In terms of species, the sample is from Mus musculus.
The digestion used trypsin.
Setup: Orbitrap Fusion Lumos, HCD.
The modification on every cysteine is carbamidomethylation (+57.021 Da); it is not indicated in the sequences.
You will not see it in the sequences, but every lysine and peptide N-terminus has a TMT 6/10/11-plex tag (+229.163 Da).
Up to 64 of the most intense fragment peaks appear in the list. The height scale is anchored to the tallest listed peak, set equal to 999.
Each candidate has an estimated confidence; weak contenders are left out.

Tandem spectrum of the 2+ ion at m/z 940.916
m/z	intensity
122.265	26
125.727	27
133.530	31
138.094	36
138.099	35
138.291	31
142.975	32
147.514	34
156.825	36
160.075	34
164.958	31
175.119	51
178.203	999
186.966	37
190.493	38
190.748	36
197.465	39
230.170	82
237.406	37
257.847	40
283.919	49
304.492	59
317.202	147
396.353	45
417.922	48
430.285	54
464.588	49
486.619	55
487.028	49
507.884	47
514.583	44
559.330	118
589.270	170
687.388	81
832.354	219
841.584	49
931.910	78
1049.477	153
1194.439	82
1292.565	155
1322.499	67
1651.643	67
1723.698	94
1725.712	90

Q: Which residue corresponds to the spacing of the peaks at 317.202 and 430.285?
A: The peaks are 113.083 apart, matching leucine or isoleucine (L/I) with residue mass 113.084.

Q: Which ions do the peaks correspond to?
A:
mz,ion
175.119,y1 +R
589.270,y5
832.354,y7 +QD
1194.439,y10 +SCD
1322.499,y11 +Q
317.202,b1 +S
430.285,b2 +I
559.330,b3 +E
687.388,b4 +Q
1049.477,b7 +SCD
1292.565,b9 +QD
931.910,precursor-H2O^2+
230.170,intact tag

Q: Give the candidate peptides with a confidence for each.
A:
- SIEQSCDQDENGNR | 99%

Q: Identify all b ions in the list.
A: b1, b2, b3, b4, b7 and b9.

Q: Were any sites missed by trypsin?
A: Missed sites: 0.

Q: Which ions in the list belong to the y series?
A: y1, y5, y7, y10 and y11.